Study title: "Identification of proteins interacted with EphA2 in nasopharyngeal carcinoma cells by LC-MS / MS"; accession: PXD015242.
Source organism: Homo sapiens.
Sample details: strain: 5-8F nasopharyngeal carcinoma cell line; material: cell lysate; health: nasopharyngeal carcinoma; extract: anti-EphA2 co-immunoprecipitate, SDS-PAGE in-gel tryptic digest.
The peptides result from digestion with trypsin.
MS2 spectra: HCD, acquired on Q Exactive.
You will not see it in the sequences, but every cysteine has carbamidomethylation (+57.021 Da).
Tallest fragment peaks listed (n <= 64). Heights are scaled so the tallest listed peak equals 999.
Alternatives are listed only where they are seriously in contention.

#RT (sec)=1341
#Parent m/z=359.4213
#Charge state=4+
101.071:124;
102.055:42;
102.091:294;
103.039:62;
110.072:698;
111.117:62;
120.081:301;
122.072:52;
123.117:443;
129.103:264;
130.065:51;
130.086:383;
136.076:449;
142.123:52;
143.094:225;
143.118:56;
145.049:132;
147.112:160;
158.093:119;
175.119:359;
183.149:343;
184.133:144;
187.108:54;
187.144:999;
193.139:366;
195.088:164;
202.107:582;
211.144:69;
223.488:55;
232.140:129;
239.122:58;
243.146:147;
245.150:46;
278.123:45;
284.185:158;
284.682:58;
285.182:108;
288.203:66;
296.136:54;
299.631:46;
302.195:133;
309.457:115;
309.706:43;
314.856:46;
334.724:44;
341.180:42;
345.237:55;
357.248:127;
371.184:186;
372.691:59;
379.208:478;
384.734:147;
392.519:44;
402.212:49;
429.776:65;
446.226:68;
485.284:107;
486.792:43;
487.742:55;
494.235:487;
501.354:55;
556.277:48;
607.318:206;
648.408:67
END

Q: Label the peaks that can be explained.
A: 175.119 y1+, 232.140 y2+, 379.208 y3+, 494.235 y4+, 607.318 y5+, 372.691 y6++, 446.226 y7++, 392.519 y9+++, 158.093 y1-NH3+, 278.123 internal TGH-H2O, 296.136 internal TGH, 110.072 Imm-H, 120.081 Imm-F

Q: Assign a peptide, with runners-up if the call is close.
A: TTGHM(ox)FHIDFGR
P(correct): 99%

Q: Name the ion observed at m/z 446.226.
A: m/z: 446.226 | Ion: y7++ | Description: the last 7 residues (FHIDFGR), charge 2+

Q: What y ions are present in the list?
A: y1, y2, y3, y4, y5, y6, y7 and y9.

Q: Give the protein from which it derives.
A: Phosphatidylinositol 4-phosphate 3-kinase C2 domain-containing subunit beta (PIK3C2B, O00750), residues 1205 to 1216.